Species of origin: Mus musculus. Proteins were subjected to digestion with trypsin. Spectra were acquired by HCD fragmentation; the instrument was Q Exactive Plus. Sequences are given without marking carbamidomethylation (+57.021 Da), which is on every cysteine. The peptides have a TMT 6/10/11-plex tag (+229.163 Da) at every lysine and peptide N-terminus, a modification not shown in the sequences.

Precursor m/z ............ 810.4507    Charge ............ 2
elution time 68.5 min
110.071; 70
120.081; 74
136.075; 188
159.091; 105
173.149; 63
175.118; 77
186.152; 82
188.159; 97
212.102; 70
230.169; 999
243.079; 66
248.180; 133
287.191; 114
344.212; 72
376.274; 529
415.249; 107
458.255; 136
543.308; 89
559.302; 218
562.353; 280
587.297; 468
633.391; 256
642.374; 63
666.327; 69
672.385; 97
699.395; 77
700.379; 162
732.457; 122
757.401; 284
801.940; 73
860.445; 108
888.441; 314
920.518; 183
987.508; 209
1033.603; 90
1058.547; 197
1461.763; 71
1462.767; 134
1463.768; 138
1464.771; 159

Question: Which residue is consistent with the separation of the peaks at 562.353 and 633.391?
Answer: The difference is 71.038, which corresponds to alanine (A), residue mass 71.037.

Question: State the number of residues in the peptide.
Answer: The peptide is 11 residues long.

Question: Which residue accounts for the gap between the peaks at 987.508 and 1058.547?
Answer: A residue mass of 71.037, that of alanine (A), matches the observed gap of 71.039.

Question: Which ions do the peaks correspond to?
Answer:
376.274: y1
562.353: y2
633.391: y3
732.457: y4
920.518: y6
1033.603: y7
287.191: b1
344.212: b2
458.255: b3
587.297: b4
700.379: b5
757.401: b6
888.441: b7
987.508: b8
1058.547: b9
559.302: a4
672.385: a5
860.445: a7
801.940: prec-NH3^2+
159.091: imm W
230.169: tag ion

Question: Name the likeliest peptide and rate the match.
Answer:
* GGNEIGMVAWK, probability 0.99